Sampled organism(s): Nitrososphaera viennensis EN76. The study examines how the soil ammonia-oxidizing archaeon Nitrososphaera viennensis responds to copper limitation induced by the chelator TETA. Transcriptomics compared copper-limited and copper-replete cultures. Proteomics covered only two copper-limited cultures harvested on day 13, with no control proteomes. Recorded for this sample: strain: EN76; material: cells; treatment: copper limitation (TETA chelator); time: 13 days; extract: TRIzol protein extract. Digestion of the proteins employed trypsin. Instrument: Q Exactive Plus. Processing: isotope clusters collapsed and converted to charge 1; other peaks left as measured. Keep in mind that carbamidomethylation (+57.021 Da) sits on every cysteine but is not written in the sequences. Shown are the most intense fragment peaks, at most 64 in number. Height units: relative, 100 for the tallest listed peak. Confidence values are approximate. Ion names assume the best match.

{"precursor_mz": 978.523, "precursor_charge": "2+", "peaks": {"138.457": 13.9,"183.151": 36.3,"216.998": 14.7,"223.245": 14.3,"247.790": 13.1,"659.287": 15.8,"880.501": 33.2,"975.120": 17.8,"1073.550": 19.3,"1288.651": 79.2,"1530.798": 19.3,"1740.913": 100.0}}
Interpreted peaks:
1073.550 y9+
1288.651 y11+ +SQ
1530.798 y13+ +EI
1740.913 y15+ +PI
659.287 y5-NH3+
Call: SKPIEISQVQVADEEKR 90%
Formula: C83H142N24O30 | Calculated monoisotopic mass: 1955.0324 Da | Matched intensity: 62% | Cleavages seen: 4 of 16 | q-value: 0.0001 | Source protein: succinate dehydrogenase (sdhA, A0A060HMQ1) | Location: 412-428 | Protein's organism: Nitrososphaera viennensis | Order not shown by the fragments: S1-K2, P3-I4, E5-I6, S7-Q8, V9-R17